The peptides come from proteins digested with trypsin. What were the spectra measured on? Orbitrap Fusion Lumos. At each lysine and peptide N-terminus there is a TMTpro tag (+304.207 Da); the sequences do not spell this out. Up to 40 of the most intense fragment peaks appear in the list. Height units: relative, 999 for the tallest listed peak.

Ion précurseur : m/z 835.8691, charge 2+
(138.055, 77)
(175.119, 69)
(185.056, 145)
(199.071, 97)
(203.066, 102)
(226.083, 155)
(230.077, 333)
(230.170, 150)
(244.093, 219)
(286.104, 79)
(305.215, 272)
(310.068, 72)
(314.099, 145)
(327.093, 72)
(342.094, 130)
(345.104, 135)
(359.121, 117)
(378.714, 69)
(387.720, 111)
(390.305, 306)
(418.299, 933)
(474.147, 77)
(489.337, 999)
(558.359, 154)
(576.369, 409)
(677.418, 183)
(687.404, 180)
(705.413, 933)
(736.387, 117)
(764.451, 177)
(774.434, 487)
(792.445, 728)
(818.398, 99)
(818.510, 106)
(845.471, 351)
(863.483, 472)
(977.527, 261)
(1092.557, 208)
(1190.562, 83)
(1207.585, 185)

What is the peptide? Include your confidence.
LASESANDDNEDS
Probability correct: 0.99

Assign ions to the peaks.
b1	418.30
b2	489.34
b3	576.37
b4	705.41
b5	792.45
b6	863.48
b7	977.53
b8	1092.56
b9	1207.59
y2-18	203.07
b3-18	558.36
b4-18	687.40
b5-18	774.43
b6-18	845.47
b9-17	1190.56
a1	390.31
a4	677.42
a5	764.45
internal-NE-18	226.08
internal-ND	230.08
internal-NE	244.09
internal-NDD	345.10
internal-DNE	359.12
internal-DDNE	474.15
cleaved tag	305.22